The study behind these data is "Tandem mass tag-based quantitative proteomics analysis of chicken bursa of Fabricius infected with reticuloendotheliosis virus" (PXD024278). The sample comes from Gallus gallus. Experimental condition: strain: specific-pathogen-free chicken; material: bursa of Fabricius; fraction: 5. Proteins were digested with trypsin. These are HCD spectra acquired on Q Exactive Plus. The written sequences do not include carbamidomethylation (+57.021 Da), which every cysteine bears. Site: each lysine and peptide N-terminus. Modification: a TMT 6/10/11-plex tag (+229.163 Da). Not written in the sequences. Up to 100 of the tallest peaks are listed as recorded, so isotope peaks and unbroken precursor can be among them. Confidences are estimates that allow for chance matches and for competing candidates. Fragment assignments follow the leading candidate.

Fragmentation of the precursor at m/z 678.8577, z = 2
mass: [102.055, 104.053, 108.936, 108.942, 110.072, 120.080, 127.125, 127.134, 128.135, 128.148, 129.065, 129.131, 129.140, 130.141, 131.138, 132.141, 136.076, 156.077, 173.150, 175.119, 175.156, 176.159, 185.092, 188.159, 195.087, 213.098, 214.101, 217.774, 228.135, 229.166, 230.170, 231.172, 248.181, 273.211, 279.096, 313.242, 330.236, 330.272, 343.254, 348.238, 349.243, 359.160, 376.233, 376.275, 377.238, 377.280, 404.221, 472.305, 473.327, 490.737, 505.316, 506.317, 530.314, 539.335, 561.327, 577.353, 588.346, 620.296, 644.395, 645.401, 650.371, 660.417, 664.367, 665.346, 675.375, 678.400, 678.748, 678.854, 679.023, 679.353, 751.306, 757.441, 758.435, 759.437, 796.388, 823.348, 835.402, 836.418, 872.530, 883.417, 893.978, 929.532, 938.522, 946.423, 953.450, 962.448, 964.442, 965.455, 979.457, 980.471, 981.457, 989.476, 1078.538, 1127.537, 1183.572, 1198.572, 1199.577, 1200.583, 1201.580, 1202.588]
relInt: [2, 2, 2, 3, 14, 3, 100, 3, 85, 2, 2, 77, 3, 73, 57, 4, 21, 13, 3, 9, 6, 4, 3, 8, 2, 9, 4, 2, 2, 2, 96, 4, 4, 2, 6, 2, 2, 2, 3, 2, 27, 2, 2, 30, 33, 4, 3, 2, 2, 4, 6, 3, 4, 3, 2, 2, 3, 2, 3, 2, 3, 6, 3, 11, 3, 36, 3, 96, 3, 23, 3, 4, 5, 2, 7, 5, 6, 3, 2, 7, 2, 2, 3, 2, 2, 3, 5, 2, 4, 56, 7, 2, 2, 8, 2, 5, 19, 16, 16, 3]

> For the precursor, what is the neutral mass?
The neutral mass is 1355.701 Da, from (m/z − 1.00728) × 2.

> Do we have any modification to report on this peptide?
No reportable modification.

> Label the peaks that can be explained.
127.125 = tag reporter, 230.170 = intact tag, 678.854 = precursor 2+, 128.135 = tag reporter, 129.131 = tag reporter, 130.141 = tag reporter, 131.138 = tag reporter, 980.471 = y6, 377.238 = b1, 376.275 = y1, 349.243 = a1, 679.353 = precursor 2+ iso1, 665.346 = y3, 883.417 = y5, 796.388 = y4, 505.316 = y2, 377.280 = y1 iso1, 132.141 = tag reporter iso1, 490.737 = y6 2+, 231.172 = intact tag iso1, 120.080 = imm. F, 506.317 = y2 iso1, 127.134 = tag reporter, 129.140 = tag reporter, 561.327 = b3, 102.055 = imm. E, 104.053 = imm. M

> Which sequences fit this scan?
FPSMCEK
Estimated confidence: 99%

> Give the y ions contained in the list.
y1, y2, y3, y4, y5 and y6.

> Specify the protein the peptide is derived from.
Dysferlin (DYSF, A0A8V0ZDJ2), residues 504 to 510 (other genes whose proteins hold it: 1).

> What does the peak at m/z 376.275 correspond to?
The peak at m/z 376.275 is y1: the last residue (K), charge 1+.